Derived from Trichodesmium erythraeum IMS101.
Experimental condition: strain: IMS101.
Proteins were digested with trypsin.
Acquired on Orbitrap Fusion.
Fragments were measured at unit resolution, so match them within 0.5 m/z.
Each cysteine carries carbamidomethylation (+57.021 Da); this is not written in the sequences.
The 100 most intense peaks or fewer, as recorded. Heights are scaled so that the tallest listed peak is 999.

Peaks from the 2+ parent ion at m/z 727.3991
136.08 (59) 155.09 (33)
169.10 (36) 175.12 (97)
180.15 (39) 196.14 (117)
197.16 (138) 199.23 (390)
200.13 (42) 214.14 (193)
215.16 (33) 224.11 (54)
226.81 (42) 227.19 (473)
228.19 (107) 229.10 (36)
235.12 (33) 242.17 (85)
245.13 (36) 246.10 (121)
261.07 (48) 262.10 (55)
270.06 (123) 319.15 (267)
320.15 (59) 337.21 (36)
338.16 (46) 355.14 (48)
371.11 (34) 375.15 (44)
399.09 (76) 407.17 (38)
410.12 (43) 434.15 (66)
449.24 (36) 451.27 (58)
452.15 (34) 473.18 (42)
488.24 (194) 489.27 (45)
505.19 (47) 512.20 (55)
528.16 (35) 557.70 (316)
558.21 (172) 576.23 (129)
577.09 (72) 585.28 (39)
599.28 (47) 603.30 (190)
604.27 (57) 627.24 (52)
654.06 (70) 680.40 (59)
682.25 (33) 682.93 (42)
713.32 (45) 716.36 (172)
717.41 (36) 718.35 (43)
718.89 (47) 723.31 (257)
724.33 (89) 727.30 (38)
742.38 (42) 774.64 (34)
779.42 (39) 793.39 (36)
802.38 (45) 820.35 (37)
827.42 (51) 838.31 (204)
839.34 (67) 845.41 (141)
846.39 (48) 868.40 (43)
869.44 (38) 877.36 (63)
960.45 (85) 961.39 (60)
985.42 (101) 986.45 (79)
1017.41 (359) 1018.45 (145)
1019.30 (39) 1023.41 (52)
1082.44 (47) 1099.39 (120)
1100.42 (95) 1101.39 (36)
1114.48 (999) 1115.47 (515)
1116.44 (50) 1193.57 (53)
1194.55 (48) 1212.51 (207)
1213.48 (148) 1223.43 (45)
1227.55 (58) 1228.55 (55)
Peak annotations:
* 175.12 = y1+
* 199.23 = a2+
* 227.19 = b2+
* 246.10 = y2+
* 375.15 = y3+
* 488.24 = y4+
* 489.27 = y4+ M+1
* 557.70 = y10++
* 585.28 = y5-H2O+
* 603.30 = y5+
* 604.27 = y5+ M+1
* 716.36 = y6+
* 717.41 = y6+ M+1
* 827.42 = y7-H2O+
* 845.41 = y7+
* 846.39 = y7+ M+1
* 960.45 = y8+
* 961.39 = y8+ M+1
* 1017.41 = y9+
* 1018.45 = y9+ M+1
* 1114.48 = y10+
* 1115.47 = y10+ M+1
* 1227.55 = y11+
* 1228.55 = y11+ M+1
What it could be:
#1 LLIPGDELDLEAR, secure
Modifications: none | Molecular formula: C64H108N16O22 | Calculated mass: 1452.7824 Da | Precursor error: +0.9 ppm | Intensity explained: 47% | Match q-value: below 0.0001 | Source protein: Exoribonuclease II (Tery_3730, Q10Y88) | Order not fixed by the main ion series: none